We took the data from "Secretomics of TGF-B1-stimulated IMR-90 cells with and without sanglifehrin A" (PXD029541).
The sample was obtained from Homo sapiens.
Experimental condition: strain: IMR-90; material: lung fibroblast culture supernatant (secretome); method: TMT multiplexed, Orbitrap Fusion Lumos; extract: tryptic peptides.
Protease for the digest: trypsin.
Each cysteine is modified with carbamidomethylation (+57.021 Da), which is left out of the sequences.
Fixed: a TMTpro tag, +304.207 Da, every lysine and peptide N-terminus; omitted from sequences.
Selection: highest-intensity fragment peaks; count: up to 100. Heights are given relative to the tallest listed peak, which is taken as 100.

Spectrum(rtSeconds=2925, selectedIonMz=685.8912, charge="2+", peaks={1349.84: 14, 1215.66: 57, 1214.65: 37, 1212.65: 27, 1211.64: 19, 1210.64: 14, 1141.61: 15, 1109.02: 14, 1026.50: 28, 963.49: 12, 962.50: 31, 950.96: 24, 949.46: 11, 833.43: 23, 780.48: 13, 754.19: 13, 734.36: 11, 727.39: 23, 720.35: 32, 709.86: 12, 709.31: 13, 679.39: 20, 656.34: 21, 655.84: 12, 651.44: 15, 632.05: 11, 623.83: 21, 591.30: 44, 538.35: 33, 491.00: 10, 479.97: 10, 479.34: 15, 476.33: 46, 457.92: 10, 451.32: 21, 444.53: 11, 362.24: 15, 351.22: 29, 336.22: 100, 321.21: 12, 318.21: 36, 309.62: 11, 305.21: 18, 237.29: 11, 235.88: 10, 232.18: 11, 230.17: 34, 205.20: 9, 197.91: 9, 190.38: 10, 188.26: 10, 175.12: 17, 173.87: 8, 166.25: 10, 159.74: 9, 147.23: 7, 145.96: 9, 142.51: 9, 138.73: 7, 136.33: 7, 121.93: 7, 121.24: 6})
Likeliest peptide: NGDEISK (confidence 85%)
Modifications: only the fixed ones
Elemental formula: C46[13C]14H101N11[15N]4O20
Monoisotopic mass: 1369.7698 Da
Precursor error: -1.5 ppm
Share of listed intensity explained: 17%
Bonds covered: 4 of 6
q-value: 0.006
Source protein: Carboxypeptidase A4 (CPA4, Q9UI42)
Organism: Homo sapiens
Residues the ladder does not order: N1-D3
Interpreted peaks: whole tag at 305.21, y1 at 451.32, y2 at 538.35, b3 at 591.30, y3 at 651.44, b4 at 720.35, y4 at 780.48, b5 at 833.43